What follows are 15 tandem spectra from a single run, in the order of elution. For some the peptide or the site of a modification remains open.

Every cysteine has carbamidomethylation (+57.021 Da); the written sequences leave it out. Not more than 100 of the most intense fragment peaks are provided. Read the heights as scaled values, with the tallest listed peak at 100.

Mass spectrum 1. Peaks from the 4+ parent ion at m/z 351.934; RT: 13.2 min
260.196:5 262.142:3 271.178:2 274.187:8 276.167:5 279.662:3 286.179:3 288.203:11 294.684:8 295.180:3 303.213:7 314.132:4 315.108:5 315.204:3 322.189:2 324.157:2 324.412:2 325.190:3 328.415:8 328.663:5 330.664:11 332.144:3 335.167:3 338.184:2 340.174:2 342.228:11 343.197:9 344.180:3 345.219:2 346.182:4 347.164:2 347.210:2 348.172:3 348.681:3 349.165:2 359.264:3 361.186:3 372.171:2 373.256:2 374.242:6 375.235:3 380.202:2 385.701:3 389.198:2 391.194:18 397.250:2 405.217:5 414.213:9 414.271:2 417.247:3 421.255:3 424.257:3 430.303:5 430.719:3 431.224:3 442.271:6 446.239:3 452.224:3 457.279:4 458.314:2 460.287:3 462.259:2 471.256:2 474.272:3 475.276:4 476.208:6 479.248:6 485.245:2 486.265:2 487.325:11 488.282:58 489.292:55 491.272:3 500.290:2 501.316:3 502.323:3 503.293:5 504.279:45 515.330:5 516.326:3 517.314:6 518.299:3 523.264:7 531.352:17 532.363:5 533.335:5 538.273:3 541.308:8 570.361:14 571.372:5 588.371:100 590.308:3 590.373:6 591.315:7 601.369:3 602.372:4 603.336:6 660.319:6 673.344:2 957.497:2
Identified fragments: 330.664: y5^2+, 338.184: y2, 349.165: b3, 380.202: y6^2+, 430.719: y7^2+, 431.224: y7^2+ isotope, 452.224: y3, 479.248: y8^2+, 523.264: y4, 660.319: y5, 957.497: y8
Putative IDs:
* NPHVPTVHANYR - 90%
Theoretical neutral mass: 1403.7058 Da
Explained intensity: 7%
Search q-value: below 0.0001
Residues whose order the peaks leave open: N1-H3, Y11-R12

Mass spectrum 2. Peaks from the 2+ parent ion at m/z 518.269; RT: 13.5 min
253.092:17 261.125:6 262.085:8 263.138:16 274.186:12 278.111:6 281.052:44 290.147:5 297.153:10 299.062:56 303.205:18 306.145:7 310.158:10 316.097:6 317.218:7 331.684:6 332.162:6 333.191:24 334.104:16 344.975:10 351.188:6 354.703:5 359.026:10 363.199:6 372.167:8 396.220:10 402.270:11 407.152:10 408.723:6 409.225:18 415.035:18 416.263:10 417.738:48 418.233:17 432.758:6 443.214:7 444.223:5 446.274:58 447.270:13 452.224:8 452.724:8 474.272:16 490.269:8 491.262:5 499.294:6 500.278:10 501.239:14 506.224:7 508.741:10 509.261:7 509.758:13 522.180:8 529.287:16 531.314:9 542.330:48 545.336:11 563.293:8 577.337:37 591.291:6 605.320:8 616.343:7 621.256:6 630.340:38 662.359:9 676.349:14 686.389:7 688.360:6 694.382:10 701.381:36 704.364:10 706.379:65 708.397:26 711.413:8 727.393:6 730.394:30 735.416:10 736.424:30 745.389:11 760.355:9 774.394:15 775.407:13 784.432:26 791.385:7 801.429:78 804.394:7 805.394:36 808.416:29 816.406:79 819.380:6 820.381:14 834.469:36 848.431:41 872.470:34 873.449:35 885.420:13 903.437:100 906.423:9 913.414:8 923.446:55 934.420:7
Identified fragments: 306.145: b3, 317.218: y3, 509.261: precursor-H2O^2+, 509.758: precursor-NH3^2+, 542.330: y5, 730.394: y7, 801.429: y8, 872.470: y9
Putative IDs:
* YAAGMPQAVK - 90%
Theoretical neutral mass: 1034.5219 Da
Explained intensity: 12%
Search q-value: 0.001
Protein's organism: Myxococcus xanthus
Residues whose order the peaks leave open: G4-M5, P6-Q7, A8-K10

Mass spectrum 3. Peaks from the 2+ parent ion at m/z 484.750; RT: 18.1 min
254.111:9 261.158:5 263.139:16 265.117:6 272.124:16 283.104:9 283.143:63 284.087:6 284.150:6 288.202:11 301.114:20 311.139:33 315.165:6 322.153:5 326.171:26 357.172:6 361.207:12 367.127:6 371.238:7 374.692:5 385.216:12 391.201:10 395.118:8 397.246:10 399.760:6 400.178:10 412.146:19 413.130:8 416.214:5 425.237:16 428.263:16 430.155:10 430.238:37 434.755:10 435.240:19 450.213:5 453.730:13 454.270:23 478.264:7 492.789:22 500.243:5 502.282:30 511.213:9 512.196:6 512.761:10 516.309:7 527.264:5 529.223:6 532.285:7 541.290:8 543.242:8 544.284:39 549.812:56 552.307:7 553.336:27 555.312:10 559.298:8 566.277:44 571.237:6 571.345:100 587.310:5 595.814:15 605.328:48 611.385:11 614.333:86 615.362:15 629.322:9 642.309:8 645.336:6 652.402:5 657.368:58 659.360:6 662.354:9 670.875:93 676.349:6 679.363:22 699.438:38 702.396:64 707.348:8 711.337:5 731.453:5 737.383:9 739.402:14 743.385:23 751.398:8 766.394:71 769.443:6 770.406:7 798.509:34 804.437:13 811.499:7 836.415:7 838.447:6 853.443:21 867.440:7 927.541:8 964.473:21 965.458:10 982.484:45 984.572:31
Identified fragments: 272.124: b3-H2O, 322.153: y2, 371.238: y3-CH4SO, 374.692: y6-H2O^2+, 435.240: y3, 502.282: y4-CH4SO, 566.277: y4, 615.362: y5-CH4SO, 679.363: y5, 702.396: y6-CH4SO, 766.394: y6, 867.440: y7
Putative IDs:
* TTSIMLM(+15.99)R - 90%
Theoretical neutral mass: 967.4831 Da
Explained intensity: 17%
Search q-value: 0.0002
Residues whose order the peaks leave open: M7-R8

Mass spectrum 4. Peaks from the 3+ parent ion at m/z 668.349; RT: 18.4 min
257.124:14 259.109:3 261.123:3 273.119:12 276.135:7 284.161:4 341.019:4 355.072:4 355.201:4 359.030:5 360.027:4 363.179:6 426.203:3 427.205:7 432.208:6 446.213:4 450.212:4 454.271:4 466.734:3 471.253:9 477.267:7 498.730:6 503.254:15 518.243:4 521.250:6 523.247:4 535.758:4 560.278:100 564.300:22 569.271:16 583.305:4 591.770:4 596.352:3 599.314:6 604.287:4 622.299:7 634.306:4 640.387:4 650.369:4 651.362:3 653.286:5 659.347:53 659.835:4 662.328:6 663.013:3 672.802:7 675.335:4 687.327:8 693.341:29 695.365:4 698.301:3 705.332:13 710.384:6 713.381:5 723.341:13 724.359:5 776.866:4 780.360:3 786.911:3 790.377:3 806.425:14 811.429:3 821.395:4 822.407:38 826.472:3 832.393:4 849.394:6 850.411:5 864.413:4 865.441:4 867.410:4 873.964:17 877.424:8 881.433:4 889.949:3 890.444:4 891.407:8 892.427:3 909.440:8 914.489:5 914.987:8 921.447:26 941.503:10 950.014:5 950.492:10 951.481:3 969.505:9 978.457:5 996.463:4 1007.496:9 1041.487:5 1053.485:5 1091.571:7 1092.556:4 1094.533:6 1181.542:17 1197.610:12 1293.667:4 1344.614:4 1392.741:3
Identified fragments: 257.124: b4, 355.201: internal PEK, 477.267: y5, 564.300: y6, 599.314: b13^2+, 675.335: y7-H2O, 693.341: y7, 710.384: b8, 806.425: y8, 811.429: b9, 865.441: y17-NH3^2+, 873.964: y17^2+, 921.447: y9, 941.503: a11, 951.481: b11-H2O, 969.505: b11, 1091.571: y11, 1197.610: b13, 1293.667: y13, 1392.741: y14
Putative IDs:
* AGGAPEKVTTGLDIESGSVSK - 99%
Theoretical neutral mass: 2002.0219 Da
Explained intensity: 25%
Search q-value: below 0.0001
Residues whose order the peaks leave open: A1-A4, P5-K7, G17-K21

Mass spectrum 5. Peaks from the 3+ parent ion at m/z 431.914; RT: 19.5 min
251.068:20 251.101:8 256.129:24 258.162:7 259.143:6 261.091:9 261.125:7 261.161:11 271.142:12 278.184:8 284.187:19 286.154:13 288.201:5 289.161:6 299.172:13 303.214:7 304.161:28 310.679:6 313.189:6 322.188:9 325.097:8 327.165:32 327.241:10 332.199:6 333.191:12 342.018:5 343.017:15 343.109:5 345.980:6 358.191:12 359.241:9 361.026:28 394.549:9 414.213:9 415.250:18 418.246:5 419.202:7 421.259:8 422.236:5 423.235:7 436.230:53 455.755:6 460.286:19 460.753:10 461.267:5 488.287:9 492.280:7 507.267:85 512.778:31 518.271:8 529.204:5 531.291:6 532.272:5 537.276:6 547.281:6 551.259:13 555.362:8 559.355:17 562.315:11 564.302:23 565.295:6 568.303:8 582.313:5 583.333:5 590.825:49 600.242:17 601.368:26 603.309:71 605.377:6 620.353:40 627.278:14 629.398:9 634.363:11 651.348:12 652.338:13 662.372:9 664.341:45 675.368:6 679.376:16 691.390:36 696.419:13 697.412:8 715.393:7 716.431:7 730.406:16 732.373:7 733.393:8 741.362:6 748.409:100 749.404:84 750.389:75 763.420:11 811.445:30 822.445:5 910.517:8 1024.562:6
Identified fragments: 288.201: y2, 455.755: y8^2+, 460.286: y4, 512.778: y9^2+, 559.355: y5, 562.315: y10^2+, 582.313: y11-NH3^2+, 590.825: y11^2+, 679.376: y6-NH3, 696.419: y6, 811.445: y7, 910.517: y8, 1024.562: y9
Putative IDs:
* LGVNVDHVATLR - 90%
Theoretical neutral mass: 1292.7201 Da
Explained intensity: 14%
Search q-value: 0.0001
Protein's organism: Myxococcus xanthus
Residues whose order the peaks leave open: A9-T10, L11-R12

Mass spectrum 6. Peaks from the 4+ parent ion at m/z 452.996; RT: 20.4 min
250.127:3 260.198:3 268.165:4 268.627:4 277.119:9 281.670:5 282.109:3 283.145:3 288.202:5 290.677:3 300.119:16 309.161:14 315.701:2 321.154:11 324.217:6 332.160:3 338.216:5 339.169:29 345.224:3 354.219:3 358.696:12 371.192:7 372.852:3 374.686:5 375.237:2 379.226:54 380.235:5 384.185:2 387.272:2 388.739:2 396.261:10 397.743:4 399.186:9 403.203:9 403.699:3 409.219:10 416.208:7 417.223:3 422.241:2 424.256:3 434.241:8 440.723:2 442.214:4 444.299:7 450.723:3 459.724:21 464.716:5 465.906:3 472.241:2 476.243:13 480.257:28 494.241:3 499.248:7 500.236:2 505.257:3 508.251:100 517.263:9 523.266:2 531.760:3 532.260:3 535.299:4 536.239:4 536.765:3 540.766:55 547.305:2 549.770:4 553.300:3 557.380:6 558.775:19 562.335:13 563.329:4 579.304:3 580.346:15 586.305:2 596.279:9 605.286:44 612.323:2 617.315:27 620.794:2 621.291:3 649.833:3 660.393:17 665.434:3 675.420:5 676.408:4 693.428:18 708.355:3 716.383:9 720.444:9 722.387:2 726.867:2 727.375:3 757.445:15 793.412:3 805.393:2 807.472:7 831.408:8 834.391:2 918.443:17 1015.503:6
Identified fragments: 268.165: internal LPG, 281.670: b6-H2O^2+, 282.109: internal PSD-H2O, 290.677: b6^2+, 300.119: internal PSD, 309.161: y5^2+, 338.216: b7-H2O^2+, 339.169: y9^3+, 358.696: y6^2+, 372.852: y10^3+, 388.739: b8-H2O^2+, 396.261: b4, 397.743: b8^2+, 399.186: internal PSDV, 409.219: y3, 416.208: y7^2+, 450.723: y8-H2O^2+, 459.724: y8^2+, 480.257: y4, 499.248: y9-H2O^2+, 508.251: y9^2+, 523.266: y15^3+, 549.770: y10-H2O^2+, 553.300: internal PGPSLT, 558.775: y10^2+, 562.335: b6-H2O, 580.346: b6, 617.315: y5, 649.833: y12-H2O^2+, 665.434: a7, 675.420: b7-H2O, 676.408: b7-NH3, 693.428: b7, 716.383: y6, 726.867: y14-H2O^2+, 727.375: y14-H2O^2+ isotope, 831.408: y7, 918.443: y8, 1015.503: y9
Putative IDs:
* KLPGPSLTPSDVHAYAR - 99%
Theoretical neutral mass: 1807.9581 Da
Explained intensity: 52%
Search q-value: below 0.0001
Protein's organism: Myxococcus xanthus
Residues whose order the peaks leave open: K1-L2, P3-G4, P5-S6, Y15-R17
Likely co-fragmented peptide: VSYLVAVR (2+, m/z 453.77): 345.224: y3, 557.380: y5, 720.444: y6, 807.472: y7

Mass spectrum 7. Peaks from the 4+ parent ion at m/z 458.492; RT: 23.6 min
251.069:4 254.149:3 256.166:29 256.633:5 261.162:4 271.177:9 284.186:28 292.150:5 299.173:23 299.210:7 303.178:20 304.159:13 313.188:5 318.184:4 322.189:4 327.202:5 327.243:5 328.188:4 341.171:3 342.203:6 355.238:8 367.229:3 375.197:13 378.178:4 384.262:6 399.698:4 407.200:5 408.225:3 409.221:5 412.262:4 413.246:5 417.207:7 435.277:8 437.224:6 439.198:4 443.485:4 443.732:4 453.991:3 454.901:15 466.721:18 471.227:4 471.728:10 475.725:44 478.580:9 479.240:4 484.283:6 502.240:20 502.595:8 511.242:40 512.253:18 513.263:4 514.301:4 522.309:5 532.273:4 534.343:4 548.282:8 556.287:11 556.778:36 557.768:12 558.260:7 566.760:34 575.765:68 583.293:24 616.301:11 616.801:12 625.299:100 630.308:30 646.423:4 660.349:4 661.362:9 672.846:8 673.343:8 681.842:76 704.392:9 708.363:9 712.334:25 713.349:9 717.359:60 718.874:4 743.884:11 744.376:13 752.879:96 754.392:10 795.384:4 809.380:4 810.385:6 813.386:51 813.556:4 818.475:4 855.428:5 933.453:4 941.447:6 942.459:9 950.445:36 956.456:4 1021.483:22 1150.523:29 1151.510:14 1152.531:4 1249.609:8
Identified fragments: 256.166: internal VGV, 256.633: y4^2+, 292.150: y5^2+, 299.173: internal GVAA, 299.210: a4, 304.159: y2, 327.202: b4, 341.171: y9^3+, 342.203: internal LVE, 375.197: y3, 407.200: y7^2+, 417.207: y11^3+, 453.991: precursor-H2O^4+, 454.901: y12^3+, 466.721: y8-H2O^2+, 475.725: y8^2+, 478.580: y13^3+, 502.240: y9-H2O^2+, 511.242: y9^2+, 512.253: y4, 566.760: y10-H2O^2+, 575.765: y10^2+, 583.293: y5, 616.301: y11-H2O^2+, 616.801: y11-H2O^2+ isotope, 625.299: y11^2+, 660.349: b14^2+, 672.846: y12-H2O^2+, 673.343: y12-H2O^2+ isotope, 681.842: y12^2+, 708.363: y13-H2O^2+, 712.334: y6, 717.359: y13^2+, 743.884: y14-H2O^2+, 744.376: y14-NH3^2+, 752.879: y14^2+, 795.384: y7-H2O, 813.386: y7, 950.445: y8, 1021.483: y9, 1150.523: y10, 1249.609: y11
Putative IDs:
* AVGVAALVEAHTEAHAER - 99%
Theoretical neutral mass: 1829.9384 Da
Explained intensity: 70%
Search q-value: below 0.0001
Protein's organism: Myxococcus xanthus
Residues whose order the peaks leave open: A1-V4, E17-R18

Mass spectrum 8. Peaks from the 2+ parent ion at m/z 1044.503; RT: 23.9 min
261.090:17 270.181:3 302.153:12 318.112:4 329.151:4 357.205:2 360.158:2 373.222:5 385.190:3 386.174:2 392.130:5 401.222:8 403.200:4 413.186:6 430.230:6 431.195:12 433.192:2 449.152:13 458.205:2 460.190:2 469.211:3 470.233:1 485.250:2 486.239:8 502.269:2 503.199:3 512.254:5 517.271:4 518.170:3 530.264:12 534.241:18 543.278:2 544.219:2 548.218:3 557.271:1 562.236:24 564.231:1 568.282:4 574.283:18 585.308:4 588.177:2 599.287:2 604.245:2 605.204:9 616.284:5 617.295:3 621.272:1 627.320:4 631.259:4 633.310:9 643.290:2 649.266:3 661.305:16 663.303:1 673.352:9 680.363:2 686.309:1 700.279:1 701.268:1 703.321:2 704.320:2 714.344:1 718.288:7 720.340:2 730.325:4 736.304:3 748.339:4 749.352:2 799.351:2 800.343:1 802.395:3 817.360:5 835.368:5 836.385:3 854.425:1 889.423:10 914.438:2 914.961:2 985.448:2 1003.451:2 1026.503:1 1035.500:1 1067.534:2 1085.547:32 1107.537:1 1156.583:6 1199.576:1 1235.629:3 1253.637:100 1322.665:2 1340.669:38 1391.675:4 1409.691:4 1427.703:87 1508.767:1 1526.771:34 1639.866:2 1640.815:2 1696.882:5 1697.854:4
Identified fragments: 261.090: b2, 270.181: internal GLV, 302.153: internal MGL, 318.112: internal EMG, 392.130: b3, 401.222: internal MGLV, 430.230: y4, 431.195: internal EMGL, 449.152: b4, 486.239: y10-NH3^2+, 534.241: a5, 543.278: y11^2+, 562.236: b5, 574.283: y6, 627.320: y13^2+, 633.310: a6, 643.290: b6-H2O, 661.305: b6, 673.352: y7, 720.340: a7, 730.325: b7-H2O, 748.339: b7, 802.395: y8, 817.360: b8-H2O, 835.368: b8, 889.423: y9, 985.448: b10-H2O, 1003.451: b10, 1035.500: precursor-H2O^2+, 1067.534: y11-H2O, 1085.547: y11, 1156.583: y12, 1199.576: b12, 1235.629: y13-H2O, 1253.637: y13, 1322.665: y14-H2O, 1340.669: y14, 1409.691: y15-H2O, 1427.703: y15, 1508.767: y16-H2O, 1526.771: y16, 1639.866: y17, 1696.882: y18
Putative IDs:
* MEMGLVSSPAPVSEVGSGPEK - 99%
Theoretical neutral mass: 2086.9915 Da
Explained intensity: 77%
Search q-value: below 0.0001
Residues whose order the peaks leave open: M1-E2, P11-V12, G16-S17, G18-K21

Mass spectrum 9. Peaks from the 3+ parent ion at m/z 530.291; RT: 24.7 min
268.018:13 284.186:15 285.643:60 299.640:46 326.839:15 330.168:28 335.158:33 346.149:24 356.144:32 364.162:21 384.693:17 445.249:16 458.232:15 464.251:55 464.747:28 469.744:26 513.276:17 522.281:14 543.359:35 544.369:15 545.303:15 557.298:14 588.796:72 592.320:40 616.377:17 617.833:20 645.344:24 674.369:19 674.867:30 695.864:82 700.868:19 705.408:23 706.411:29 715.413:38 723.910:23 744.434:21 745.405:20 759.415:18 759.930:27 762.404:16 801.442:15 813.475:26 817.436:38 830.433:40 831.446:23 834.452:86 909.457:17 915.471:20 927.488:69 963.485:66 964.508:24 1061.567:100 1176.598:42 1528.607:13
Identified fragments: 330.168: internal TLD, 522.281: y9-H2O^2+, 588.796: y10^2+, 645.344: y11^2+, 695.864: y12^2+, 745.405: y13^2+, 817.436: y7, 964.508: y8, 1061.567: y9, 1176.598: y10
Putative IDs:
* VVTLDPFDDKQLAK - 99%
Theoretical neutral mass: 1587.8508 Da
Explained intensity: 27%
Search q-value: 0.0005
Residues whose order the peaks leave open: D8-K14
Likely co-fragmented peptide: HPEPHAVLGIHPDGDGVVIR (4+, m/z 529.53): 364.162: b3, 543.359: y5, 715.413: y7, 830.433: y8, 927.488: y9

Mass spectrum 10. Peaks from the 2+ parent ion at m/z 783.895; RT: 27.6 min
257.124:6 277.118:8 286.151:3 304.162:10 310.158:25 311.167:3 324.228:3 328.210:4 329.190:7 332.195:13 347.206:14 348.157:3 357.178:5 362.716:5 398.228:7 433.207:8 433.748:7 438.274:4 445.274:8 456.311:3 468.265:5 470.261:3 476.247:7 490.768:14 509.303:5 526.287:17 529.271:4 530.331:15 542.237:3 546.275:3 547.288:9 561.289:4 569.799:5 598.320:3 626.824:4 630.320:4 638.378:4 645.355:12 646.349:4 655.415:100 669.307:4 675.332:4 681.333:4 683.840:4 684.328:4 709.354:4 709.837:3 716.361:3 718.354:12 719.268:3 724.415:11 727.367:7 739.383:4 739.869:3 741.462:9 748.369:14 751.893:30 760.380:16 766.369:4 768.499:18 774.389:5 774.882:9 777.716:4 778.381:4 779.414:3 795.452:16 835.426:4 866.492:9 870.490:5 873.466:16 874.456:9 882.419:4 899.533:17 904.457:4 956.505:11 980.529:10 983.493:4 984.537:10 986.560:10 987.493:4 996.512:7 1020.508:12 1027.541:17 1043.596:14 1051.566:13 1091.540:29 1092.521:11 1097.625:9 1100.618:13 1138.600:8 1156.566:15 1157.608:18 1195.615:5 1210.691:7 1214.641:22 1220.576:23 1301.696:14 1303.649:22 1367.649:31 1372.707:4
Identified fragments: 286.151: y2-H2O, 304.162: y2, 347.206: b3, 348.157: internal FEA, 476.247: b4, 529.271: b5-H2O, 530.331: y4, 546.275: y9^2+, 547.288: b5, 630.320: b6-CH4SO, 645.355: y5, 675.332: y11-H2O^2+, 684.328: y11^2+, 739.869: y12-NH3^2+, 748.369: y12^2+, 751.893: precursor-CH4SO^2+, 760.380: y6, 774.882: precursor-H2O^2+, 873.466: y7, 956.505: y8-CH4SO, 1020.508: y8, 1027.541: y9-CH4SO, 1091.540: y9, 1220.576: y10, 1303.649: y11-CH4SO, 1367.649: y11
Putative IDs:
* AKFEAM(+15.99)IDDLIER - 99%
Theoretical neutral mass: 1565.7759 Da
Explained intensity: 33%
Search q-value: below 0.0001
Protein's organism: Myxococcus xanthus
Residues whose order the peaks leave open: E12-R13

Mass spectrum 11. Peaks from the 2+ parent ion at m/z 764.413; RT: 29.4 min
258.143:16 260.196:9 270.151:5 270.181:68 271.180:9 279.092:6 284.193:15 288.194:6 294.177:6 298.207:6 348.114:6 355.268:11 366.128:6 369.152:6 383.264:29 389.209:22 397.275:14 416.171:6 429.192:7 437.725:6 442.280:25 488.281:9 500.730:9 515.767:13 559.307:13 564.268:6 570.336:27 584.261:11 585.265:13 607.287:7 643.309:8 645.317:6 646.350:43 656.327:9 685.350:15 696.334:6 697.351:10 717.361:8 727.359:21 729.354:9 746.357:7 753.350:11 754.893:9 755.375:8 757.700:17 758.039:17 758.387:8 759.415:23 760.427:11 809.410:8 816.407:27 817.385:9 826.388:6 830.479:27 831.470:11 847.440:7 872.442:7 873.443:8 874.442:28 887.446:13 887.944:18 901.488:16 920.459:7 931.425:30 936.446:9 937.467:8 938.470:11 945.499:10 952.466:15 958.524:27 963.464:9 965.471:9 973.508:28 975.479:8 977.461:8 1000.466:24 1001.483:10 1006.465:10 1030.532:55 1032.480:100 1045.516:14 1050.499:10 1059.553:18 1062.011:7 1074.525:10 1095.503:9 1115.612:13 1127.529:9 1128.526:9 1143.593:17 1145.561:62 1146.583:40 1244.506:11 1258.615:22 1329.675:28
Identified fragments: 270.181: b3, 355.268: a4, 383.264: b4, 442.280: y4, 564.268: y10-H2O^2+, 570.336: y5, 685.350: y6, 816.407: y7, 931.425: y8, 1032.480: y9, 1127.529: y10-H2O, 1128.526: y10-NH3, 1145.561: y10, 1329.675: y12
Putative IDs:
* VVALLTDMDQPLGR - 99%
Theoretical neutral mass: 1526.8127 Da
Explained intensity: 30%
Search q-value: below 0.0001
Residues whose order the peaks leave open: P11-R14
Likely co-fragmented peptide: AAREEGIFVGISTGAALSAVNQK (3+, m/z 763.75): 488.281: y4, 646.350: y6, 874.442: b8, 958.524: y10, 973.508: b9, 1030.532: b10

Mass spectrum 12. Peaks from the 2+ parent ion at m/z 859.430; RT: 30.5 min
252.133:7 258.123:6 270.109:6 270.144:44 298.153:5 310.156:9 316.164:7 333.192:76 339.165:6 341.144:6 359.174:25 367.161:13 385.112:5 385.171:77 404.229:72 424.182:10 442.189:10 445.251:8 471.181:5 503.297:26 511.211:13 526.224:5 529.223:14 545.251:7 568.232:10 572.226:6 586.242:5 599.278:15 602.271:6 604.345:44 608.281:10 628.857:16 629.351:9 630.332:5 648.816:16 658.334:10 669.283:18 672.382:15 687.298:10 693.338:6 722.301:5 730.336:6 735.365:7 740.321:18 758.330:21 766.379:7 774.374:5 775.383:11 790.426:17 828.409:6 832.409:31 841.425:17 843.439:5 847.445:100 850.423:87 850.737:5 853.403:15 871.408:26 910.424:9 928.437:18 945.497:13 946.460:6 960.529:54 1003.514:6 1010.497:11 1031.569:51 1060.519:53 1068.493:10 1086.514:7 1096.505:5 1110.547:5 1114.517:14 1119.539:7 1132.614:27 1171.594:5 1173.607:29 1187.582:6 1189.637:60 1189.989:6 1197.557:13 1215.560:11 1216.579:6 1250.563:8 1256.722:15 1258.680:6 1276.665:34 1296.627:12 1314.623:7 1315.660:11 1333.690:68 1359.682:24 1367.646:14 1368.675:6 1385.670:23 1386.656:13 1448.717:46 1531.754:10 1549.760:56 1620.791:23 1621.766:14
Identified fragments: 359.174: b3, 445.251: y4, 545.251: b4, 658.334: b5, 672.382: y7, 735.365: y13-H2O^2+, 832.409: y8, 850.423: precursor-H2O^2+, 945.497: y9, 1060.519: y10, 1173.607: y11, 1359.682: y12
Putative IDs:
* VMQWIDICGAVAAQR - 99%
Theoretical neutral mass: 1716.8440 Da
Explained intensity: 17%
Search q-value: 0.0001
Residues whose order the peaks leave open: V1-Q3, G9-V11, A12-R15

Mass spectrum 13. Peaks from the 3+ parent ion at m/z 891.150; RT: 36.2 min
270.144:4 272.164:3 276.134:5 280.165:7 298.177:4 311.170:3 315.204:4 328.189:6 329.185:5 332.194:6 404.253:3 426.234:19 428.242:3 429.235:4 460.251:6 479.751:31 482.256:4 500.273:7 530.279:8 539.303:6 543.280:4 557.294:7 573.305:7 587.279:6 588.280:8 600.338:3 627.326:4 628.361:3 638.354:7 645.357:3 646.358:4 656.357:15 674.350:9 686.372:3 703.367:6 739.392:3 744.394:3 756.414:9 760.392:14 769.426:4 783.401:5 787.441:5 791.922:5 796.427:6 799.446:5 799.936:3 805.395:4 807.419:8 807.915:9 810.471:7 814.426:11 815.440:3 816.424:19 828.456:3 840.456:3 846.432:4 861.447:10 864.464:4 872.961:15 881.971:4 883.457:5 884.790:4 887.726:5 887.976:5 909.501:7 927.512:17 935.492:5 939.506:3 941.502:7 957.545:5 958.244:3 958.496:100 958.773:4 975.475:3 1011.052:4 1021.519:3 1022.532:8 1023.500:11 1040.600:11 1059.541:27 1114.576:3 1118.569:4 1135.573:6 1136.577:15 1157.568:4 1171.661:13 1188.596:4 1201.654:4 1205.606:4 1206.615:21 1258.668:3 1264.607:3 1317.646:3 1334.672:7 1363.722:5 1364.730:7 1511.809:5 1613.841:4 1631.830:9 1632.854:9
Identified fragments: 276.134: internal QF, 280.165: y5^2+, 298.177: internal LPS, 328.189: b3, 332.194: y3, 426.234: internal PSLQ, 429.235: b4, 460.251: y4, 479.751: y10^2+, 482.256: b5-H2O, 500.273: b5, 530.279: y11^2+, 557.294: b6, 573.305: internal PSLQF, 638.354: b7-H2O, 646.358: y6, 656.357: b7, 674.350: internal PSLQFT, 703.367: y7, 739.392: b8-H2O, 760.392: y8, 796.427: b9-H2O, 807.419: y16-H2O^2+, 807.915: y16-NH3^2+, 814.426: b9, 816.424: y16^2+, 861.447: y9, 864.464: y17-NH3^2+, 872.961: y17^2+, 909.501: b10-H2O, 927.512: b10, 958.496: y10, 1040.600: b11, 1059.541: y11, 1188.596: y12-H2O, 1206.615: y12, 1317.646: y13-NH3, 1334.672: y13, 1613.841: y16-H2O, 1631.830: y16
Putative IDs:
* LDVTAGVTGILPSLQFTPTGGSVQGQK - 99%
Theoretical neutral mass: 2670.4228 Da
Explained intensity: 62%
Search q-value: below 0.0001
Protein's organism: Myxococcus xanthus
Residues whose order the peaks leave open: L1-V3, T8-G9, P12-L14, G25-K27

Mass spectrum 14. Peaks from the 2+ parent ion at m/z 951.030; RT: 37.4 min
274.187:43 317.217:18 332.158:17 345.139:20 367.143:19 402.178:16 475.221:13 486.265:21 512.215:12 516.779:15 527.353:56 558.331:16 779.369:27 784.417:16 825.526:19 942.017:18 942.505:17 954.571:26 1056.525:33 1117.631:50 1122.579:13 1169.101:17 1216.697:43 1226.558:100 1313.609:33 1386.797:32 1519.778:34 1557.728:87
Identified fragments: 317.217: y3, 527.353: y5, 825.526: y8, 942.017: precursor-H2O^2+, 942.505: precursor-NH3^2+, 954.571: y9, 1117.631: y10, 1216.697: y11, 1386.797: y13
Putative IDs:
* IGVGGMGLVYEGIQPLIGK - 90%
Theoretical neutral mass: 1900.0492 Da
Explained intensity: 34%
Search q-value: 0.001
Residues whose order the peaks leave open: I1-M6, G7-L8, G12-Q14, P15-L16, I17-K19
Likely co-fragmented peptide: NETPFSPSMFMFPDVR (2+, m/z 951.42): 274.187: y2, 345.139: b3, 486.265: y4, 1313.609: y11, 1557.728: y13

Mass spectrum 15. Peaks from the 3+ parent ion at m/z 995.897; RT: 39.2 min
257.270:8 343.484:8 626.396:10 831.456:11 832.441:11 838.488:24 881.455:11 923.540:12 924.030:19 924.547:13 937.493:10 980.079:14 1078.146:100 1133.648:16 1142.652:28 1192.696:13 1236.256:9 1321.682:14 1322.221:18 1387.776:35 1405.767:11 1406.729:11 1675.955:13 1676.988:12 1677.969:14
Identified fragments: 626.396: y6, 838.488: y15^2+, 923.540: y17^2+, 980.079: y18^2+, 1078.146: y20^2+, 1133.648: y21-H2O^2+, 1142.652: y21^2+, 1675.955: y15
Putative IDs:
* LVSTDSVEPVLGLPFQHQVVTLAPLVAR - 60%

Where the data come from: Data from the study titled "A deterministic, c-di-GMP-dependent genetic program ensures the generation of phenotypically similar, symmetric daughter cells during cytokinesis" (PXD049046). The material is from Myxococcus xanthus. Cells with biotin 100 µM and cephalexin 35 µg/ml for 4 h; RIPA lysis, streptavidin bead enrichment, on-bead trypsin digest, C18 desalting; nanoLC C18 40 min gradient, Orbitrap Exploris 480, data-dependent acquisition. Recorded for this sample: material: cells; treatment: biotin 100 µM and cephalexin 35 µg/ml; time: 4 h; medium: 1% CTT liquid medium; extract: streptavidin enrichment of biotinylated proteins, on-bead tryptic digest. Proteins were digested with trypsin. Acquisition details: instrument Orbitrap Exploris 480, fragmentation HCD.